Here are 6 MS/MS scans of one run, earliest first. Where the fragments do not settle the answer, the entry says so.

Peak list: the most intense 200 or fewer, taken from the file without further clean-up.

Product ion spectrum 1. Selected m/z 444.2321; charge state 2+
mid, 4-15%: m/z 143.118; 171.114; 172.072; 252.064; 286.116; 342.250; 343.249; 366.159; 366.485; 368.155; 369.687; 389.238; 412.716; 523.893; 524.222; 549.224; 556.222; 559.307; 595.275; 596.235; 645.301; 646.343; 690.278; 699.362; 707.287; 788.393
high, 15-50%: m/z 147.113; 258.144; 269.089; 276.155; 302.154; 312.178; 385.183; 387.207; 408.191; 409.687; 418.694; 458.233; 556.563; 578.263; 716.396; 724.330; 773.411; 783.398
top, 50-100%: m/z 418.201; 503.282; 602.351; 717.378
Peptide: NGNVNIEK - very high, 99%
PTMs: none; Precursor error: -1.3 ppm; Bond coverage: 7 of 7; Source protein: Serine-repeat antigen protein 6 (SERA6, Q9TY96); Location: 326-333; Termini: one end was not made by the enzyme
Interpreted peaks: y(5) = 602.351, y(4) = 503.282, y(6) = 716.396, y(7)++ = 387.207, y(2) = 276.155, y(1) = 147.113, b(4) = 385.183, y(7) = 773.411, b(3)-NH3 = 269.089, y(2)-H2O = 258.144, b(7)-NH3 = 724.330, b(4)-NH3 = 368.155, y(3) = 389.238, b(2) = 172.072, y(6)-NH3 = 699.362, b(6)-NH3 = 595.275, b(3) = 286.116

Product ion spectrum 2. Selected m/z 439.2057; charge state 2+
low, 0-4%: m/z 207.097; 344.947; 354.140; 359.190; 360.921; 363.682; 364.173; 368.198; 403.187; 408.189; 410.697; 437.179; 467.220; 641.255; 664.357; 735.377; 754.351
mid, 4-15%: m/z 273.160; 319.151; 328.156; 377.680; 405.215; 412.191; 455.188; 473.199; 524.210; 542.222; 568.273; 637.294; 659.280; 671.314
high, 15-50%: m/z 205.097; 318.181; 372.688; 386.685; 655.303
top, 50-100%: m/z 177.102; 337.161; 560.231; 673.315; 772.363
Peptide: GFISHETS - very high, 99%
PTMs: none; Precursor error: -1.0 ppm; Bond coverage: 6 of 7; Source protein: Serine-repeat antigen protein 6 (SERA6, Q9TY96); Location: 750-757; Termini: one end was not made by the enzyme
Interpreted peaks: y(6) = 673.315, y(5) = 560.231, b(7) = 772.363, a(2) = 177.102, y(6)++ = 337.161, b(2) = 205.097, b(7)++ = 386.685, b(3) = 318.181, y(6)-H2O = 655.303, b(7)-H2O++ = 377.680, b(6) = 671.314, y(5)-H2O = 542.222, y(4) = 473.199, y(6)-H2O++ = 328.156, y(4)-H2O = 455.188, b(4) = 405.215, y(7)++ = 410.697, b(7)-H2O = 754.351, y(2) = 207.097, int(SHE) = 354.140

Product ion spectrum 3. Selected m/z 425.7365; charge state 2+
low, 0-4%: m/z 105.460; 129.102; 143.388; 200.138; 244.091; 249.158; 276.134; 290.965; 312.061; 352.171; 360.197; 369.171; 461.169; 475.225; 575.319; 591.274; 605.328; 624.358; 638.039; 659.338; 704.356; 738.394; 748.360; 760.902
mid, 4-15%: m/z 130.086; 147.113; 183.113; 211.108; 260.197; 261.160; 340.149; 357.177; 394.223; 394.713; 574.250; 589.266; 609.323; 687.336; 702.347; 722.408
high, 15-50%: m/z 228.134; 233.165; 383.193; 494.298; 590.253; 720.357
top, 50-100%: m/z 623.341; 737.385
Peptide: INEAYIK - very high, 98%
PTMs: none; Precursor error: -1.4 ppm; Bond coverage: 5 of 6; Source protein: High molecular weight rhoptry protein 2 (RhopH2, C0H571); Location: 1260-1266; Termini: one end was not made by the enzyme
Interpreted peaks: y(5) = 623.341, y(6) = 737.385, y(4) = 494.298, b(2) = 228.134, y(6)-NH3 = 720.357, b(2)-NH3 = 211.108, y(2) = 260.197, y(1) = 147.113, b(5)-NH3 = 574.250, b(3) = 357.177, b(6)-NH3 = 687.336, b(3)-NH3 = 340.149, y(1)-NH3 = 130.086, b(6) = 704.356, y(1)-H2O = 129.102, y(5)-H2O = 605.328, b(5) = 591.274, a(2) = 200.138, y(6) M+1 = 738.394, int(NE) = 244.091

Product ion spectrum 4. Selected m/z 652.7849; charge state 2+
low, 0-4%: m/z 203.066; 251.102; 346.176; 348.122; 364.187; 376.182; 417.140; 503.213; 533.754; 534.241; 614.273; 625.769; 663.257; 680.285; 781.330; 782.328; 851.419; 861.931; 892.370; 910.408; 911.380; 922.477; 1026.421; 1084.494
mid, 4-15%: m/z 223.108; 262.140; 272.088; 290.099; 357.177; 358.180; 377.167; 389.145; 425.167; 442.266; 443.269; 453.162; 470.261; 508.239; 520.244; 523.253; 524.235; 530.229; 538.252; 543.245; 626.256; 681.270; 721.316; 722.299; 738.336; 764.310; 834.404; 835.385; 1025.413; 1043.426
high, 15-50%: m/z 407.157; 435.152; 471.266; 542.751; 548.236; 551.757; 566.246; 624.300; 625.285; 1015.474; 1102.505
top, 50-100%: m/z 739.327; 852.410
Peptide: SDSYLNTFN(deam)DK - high, 90%; SDSYLN(deam)TFNDK - very low, 5%
PTMs: deamidation on N9; Precursor error: -1.2 ppm; Bond coverage: 8 of 10; Source protein: Serine-repeat antigen protein 6 (SERA6, Q9TY96); Location: 503-513
Interpreted peaks (best match): y(6) = 739.327, y(7) = 852.410, y(9)-H2O++ = 542.751, b(4)-H2O = 435.152, y(9) = 1102.505, b(5) = 566.246, b(5)-H2O = 548.236, y(8) = 1015.474, y(5) = 625.285, y(9)++ = 551.757, y(6)-H2O = 721.316, y(4) = 524.235, y(2) = 262.140, b(3)-H2O = 272.088, y(7)-H2O = 834.404, b(3) = 290.099, b(4) = 453.162, a(5) = 538.252, y(3) = 377.167, y(6)-NH3 = 722.299, y(7)-NH3 = 835.385, a(4) = 425.167, y(9)-NH3++ = 543.245, int(SY-CO) = 223.108, y(8)++ = 508.239, b(7)-NH3 = 764.310, b(9)-H2O = 1025.413, b(9) = 1043.426, b(2) = 203.066, int(SY) = 251.102, b(8)-NH3 = 911.380, b(6)-NH3 = 663.257, int(SYL-H2O) = 346.176, b(7) = 781.330, b(6) = 680.285, int(SYL) = 364.187, y(9)-H2O = 1084.494, b(7) M+1 = 782.328, b(9)-H2O M+1 = 1026.421

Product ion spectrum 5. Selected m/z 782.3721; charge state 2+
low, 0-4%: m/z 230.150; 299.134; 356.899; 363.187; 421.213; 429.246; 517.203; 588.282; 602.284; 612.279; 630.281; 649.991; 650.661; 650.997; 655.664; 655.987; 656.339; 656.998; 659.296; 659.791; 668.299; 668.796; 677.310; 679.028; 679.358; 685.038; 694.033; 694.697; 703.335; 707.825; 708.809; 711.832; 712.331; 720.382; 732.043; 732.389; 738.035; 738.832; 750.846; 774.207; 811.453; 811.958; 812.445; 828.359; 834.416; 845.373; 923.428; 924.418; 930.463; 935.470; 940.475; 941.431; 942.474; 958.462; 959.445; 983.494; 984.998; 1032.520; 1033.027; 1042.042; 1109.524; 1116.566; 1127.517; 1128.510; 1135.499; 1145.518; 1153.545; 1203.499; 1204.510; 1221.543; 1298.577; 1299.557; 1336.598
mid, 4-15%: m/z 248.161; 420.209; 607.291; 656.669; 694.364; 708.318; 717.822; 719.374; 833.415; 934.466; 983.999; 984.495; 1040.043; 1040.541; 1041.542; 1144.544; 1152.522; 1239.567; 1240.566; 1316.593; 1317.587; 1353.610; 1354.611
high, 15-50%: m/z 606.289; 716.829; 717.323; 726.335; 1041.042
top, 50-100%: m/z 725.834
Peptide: LPNSW(diox)TNLWGDTK - high, 90%
PTMs: dioxidation on W5; Precursor error: -4.4 ppm; Bond coverage: 10 of 12; Source protein: Serine-repeat antigen protein 6 (SERA6, Q9TY96); Location: 723-735
Interpreted peaks: y(12)++ = 725.834, y(12)++ M+1 = 726.335, y(12)-NH3++ = 717.323, y(5) = 606.289, y(12)-H2O++ = 716.829, y(4) = 420.209, y(11) = 1353.610, y(8) = 934.466, y(10) = 1239.567, b(11) = 1316.593, y(7) = 833.415, y(2) = 248.161, y(6) = 719.374, y(12)-NH3++ M+1 = 717.822, y(11) M+1 = 1354.611, y(10) M+1 = 1240.566, b(11) M+1 = 1317.587, y(5) M+1 = 607.291, b(9) = 1144.544, y(8) M+1 = 935.470, b(8) = 958.462, b(9)-NH3 = 1127.517, y(11)++ = 677.310, y(11)-H2O++ = 668.299, b(7)-NH3 = 828.359, b(8)-NH3 = 941.431, b(11)-NH3 = 1299.557, y(9)-NH3 = 1135.499, y(7) M+1 = 834.416, y(11)-H2O++ M+1 = 668.796, int(PNSW(diox)) = 517.203, b(7) = 845.373, y(5)-H2O = 588.282, y(4) M+1 = 421.213, y(6) M+1 = 720.382, a(8) = 930.463, int(PNS) = 299.134, b(9)-NH3 M+1 = 1128.510, b(5)-H2O = 612.279, y(2)-H2O = 230.150, b(11)-H2O = 1298.577, y(3) = 363.187

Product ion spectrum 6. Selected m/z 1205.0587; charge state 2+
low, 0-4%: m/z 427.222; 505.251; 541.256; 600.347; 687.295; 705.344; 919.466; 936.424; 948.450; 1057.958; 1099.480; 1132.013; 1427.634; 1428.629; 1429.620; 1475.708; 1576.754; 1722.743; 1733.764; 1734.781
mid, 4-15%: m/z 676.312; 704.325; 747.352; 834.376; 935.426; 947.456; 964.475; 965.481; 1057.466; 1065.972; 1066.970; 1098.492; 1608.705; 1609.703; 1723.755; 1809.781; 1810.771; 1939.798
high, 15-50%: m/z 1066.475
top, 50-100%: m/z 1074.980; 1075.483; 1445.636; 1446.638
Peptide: FLPLESNYPYSYTSAGNSC(pam)PK - moderate, 70%
Interpreted peaks: y(13) = 1445.636, y(19)++ M+1 = 1075.483, y(19)++ = 1074.980, y(13) M+1 = 1446.638, y(19)-NH3++ = 1066.475, y(9) = 935.426, b(8) = 964.475, y(19)-NH3++ M+1 = 1066.970, y(8) = 834.376, y(14) = 1608.705, y(6) = 676.312, y(14) M+1 = 1609.703, y(16) M+1 = 1810.771, int(PLESNY) = 704.325, y(19)-H2O++ = 1065.972, y(16) = 1809.781, y(10) = 1098.492, b(8)-NH3 = 947.456, y(15) M+1 = 1723.755, b(8) M+1 = 965.481, y(7) = 747.352, y(15) = 1722.743, y(13)-H2O = 1427.634, y(9) M+1 = 936.424, y(13)-H2O M+1 = 1428.629, y(4) = 505.251, b(5) = 600.347, int(PLES) = 427.222

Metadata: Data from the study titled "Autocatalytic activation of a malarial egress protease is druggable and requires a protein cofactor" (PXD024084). Organism(s): Plasmodium falciparum 3D7. The study examines how the malaria parasite egress protease SERA6 is activated at egress. Internally HA-tagged SERA6 (SERA6-mTAP) was immunoprecipitated from schizonts sampled over the course of egress. Coomassie-stained gel bands were analysed by peptide mapping to define the processed SERA6 species and co-purifying proteins. Recorded for this sample: material: schizonts (in human erythrocytes); extract: anti-HA immunoprecipitate, SDS-PAGE gel band; fraction: gel band B. The protease here was trypsin. MS/MS on Orbitrap Fusion Lumos, fragmentation by CID.